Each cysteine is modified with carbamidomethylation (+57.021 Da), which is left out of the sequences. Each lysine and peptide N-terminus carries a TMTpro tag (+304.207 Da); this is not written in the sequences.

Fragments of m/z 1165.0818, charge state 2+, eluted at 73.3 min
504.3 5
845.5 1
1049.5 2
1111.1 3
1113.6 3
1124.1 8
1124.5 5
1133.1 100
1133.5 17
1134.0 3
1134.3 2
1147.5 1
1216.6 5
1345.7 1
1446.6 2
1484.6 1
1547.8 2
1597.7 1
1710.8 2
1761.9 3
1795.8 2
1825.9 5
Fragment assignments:
504.3 → y(4)+
845.5 → y(7)+
1113.6 → b(8)+
1216.6 → y(11)+
1345.7 → y(12)+
1446.6 → y(13)+
1484.6 → b(12)+
1547.8 → y(14)+
1597.7 → b(13)+
1710.8 → b(14)+
1795.8 → y(16)+
1825.9 → b(15)+
Top candidate: GTATM(+15.99)TTEGGQELIDELSR
How sure: probable, 90%
PTMs: oxidation on M5
Molecular formula: C89[13C]7H162N24[15N]2O38S
Monoisotopic mass: 2328.1440 Da
Precursor mass error: +2.2 ppm
Share of listed intensity explained: 18%
Cleavages seen: 9 of 18
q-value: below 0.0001
Taxon: Streptomyces formicae
Neutral mass: 2328.149 Da
Residues whose order the peaks leave open: G1-A3, T4-M5, G9-E12, E16-R19

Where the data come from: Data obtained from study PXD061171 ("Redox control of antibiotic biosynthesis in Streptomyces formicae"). The sample material stems from Streptomyces formicae. Experimental condition: material: whole-cell biomass; medium: SFM agar; time: 5 days growth. Enzyme used for proteolysis: trypsin. For these measurements the instrument was Orbitrap Eclipse and fragmentation was done by CID. Fragment tolerance: 0.5 m/z.